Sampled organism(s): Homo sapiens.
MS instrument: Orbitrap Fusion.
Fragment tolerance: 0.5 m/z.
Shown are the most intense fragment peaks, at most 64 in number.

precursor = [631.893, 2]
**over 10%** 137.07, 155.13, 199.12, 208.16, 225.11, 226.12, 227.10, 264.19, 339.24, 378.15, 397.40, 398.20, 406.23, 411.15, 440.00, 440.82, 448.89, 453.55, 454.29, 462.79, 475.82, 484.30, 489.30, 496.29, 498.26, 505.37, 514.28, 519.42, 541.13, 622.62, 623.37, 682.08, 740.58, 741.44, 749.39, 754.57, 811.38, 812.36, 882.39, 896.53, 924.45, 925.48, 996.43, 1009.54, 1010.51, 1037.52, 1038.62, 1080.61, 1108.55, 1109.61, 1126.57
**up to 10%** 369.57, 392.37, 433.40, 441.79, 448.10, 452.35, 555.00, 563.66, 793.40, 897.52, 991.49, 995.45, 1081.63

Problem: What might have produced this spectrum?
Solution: R(+10)PNK(+8)PAELIAK(+8) [99%]

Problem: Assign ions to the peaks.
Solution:
* 137.07 = y1-H2O
* 155.13 = y1
* 208.16 = y2-H2O
* 226.12 = y2
* 264.19 = b2
* 339.24 = y3
* 378.15 = b3
* 452.35 = y4
* 462.79 = b8²⁺
* 496.29 = b4-H2O
* 514.28 = b4
* 749.39 = y7
* 793.40 = b7-H2O
* 811.38 = b7
* 812.36 = b7 iso1
* 896.53 = a8
* 924.45 = b8
* 925.48 = b8 iso1
* 1037.52 = b9
* 1038.62 = b9 iso1
* 1080.61 = a10
* 1108.55 = b10
* 1109.61 = b10 iso1

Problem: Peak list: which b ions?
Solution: b2, b3, b4, b7, b8, b9 and b10.

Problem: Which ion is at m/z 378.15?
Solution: m/z: 378.15 | Ion: b3 | Description: the first 3 residues (RPN), charge 1+